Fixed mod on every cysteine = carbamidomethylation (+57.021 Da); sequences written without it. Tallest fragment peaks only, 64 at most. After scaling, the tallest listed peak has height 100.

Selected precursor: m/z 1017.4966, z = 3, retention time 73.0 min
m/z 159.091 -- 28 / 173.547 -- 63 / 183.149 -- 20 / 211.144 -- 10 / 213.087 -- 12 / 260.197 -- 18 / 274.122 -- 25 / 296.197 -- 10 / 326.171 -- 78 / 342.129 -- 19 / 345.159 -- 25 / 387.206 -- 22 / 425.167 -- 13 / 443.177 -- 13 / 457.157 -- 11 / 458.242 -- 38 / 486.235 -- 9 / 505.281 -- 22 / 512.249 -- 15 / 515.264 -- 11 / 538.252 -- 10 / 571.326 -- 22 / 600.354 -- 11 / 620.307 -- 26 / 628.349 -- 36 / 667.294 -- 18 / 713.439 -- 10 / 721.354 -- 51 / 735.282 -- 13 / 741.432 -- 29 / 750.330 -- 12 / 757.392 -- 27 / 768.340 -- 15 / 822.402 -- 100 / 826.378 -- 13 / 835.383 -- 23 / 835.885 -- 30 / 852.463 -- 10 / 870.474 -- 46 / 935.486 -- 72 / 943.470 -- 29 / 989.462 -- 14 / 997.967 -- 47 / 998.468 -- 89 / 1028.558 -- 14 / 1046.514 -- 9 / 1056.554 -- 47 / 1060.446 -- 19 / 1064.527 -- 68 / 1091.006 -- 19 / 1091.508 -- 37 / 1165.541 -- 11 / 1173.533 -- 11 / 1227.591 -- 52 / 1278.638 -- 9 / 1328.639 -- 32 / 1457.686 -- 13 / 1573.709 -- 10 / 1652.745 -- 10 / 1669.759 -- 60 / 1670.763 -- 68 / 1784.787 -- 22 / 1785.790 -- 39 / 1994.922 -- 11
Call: LCLALGIEWPIDPDETYELTTDNMLK (very high, 99%)
PTMs: only the fixed ones
Molecular formula: C136H212N30O45S2
Theoretical neutral mass: 3049.4664 Da
Cleavages seen: 20 of 25
Precursor neutral mass: 3049.468 Da
Residues the ladder does not order: L1-C2, P10-I11, P13-D14, N23-M24, L25-K26
Peak assignments: 822.402 (y7), 998.468 (y17^2 iso1), 326.171 (int. PID), 935.486 (y8), 1064.527 (y9), 1670.763 (y14 iso1), 1669.759 (y14), 1227.591 (y10), 721.354 (y6), 1056.554 (b9), 997.967 (y17^2), 870.474 (b8), 1785.790 (y15 iso1), 458.242 (b4), 1091.508 (y18^2 iso1), 628.349 (b6), 1328.639 (y11), 835.885 (y14^2 iso1), 741.432 (b7), 159.091 (imm W), 620.307 (y5), 274.122 (b2), 345.159 (int. CLA), 835.383 (y14^2), 505.281 (y4), 387.206 (b3), 571.326 (b5), 1784.787 (y15), 183.149 (int. PI-CO), 1091.006 (y18^2), 342.129 (int. PDE), 667.294 (int. PIDPDE), 260.197 (y2), 512.249 (int. WPID), 1028.558 (a9), 826.378 (y14-H2O^2), 443.177 (int. PDET), 735.282 (int. PDETYE), 1457.686 (y12), 213.087 (int. DP), 1994.922 (y17), 600.354 (a6), 457.157 (int. DPDE), 713.439 (a7), 1652.745 (y14-NH3), 852.463 (b8-H2O), 538.252 (int. PIDPD), 211.144 (int. PI), 486.235 (int. GIEW), 1046.514 (y9-H2O)

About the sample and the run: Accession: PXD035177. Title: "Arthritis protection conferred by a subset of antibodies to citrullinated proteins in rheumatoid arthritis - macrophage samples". Biological source: Mus musculus. Sample details: material: macrophage protein extract; treatment: LPS stimulation overnight; dose: 500 ng/ml LPS; extract: immunoprecipitation with biotinylated monoclonal antibody. The proteins were cleaved with trypsin. Instrument and fragmentation method: Orbitrap Fusion Lumos, HCD.